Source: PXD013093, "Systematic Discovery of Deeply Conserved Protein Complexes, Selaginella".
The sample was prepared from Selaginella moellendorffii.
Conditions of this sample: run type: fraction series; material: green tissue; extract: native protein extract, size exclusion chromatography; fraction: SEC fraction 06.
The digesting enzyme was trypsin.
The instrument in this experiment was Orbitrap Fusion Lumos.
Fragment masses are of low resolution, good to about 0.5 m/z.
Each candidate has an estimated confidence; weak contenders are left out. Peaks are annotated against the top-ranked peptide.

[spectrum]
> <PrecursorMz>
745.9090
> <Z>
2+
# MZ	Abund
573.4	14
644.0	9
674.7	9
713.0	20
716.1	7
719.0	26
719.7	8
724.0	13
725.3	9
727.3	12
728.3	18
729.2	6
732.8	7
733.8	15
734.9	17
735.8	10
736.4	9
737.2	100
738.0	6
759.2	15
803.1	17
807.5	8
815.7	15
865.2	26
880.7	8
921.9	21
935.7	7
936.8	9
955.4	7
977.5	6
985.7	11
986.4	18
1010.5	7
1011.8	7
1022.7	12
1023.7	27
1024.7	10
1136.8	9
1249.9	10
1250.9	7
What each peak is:
y7+ 807.5
y8+ 936.8
y9+ 1023.7
y10+ 1136.8
y11+ 1249.9
b8-H2O+ 880.7
b9-NH3+ 1010.5
p-H2O++ 737.2
y9+ 13C 1024.7
y11+ 13C 1250.9
Candidate: QIILSEDVEFLGK (prob. 90%)
Mods: none
Explained intensity: 34%
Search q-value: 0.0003
Species: Selaginella moellendorffii
Order not shown by the fragments: Q1-I2, D7-K13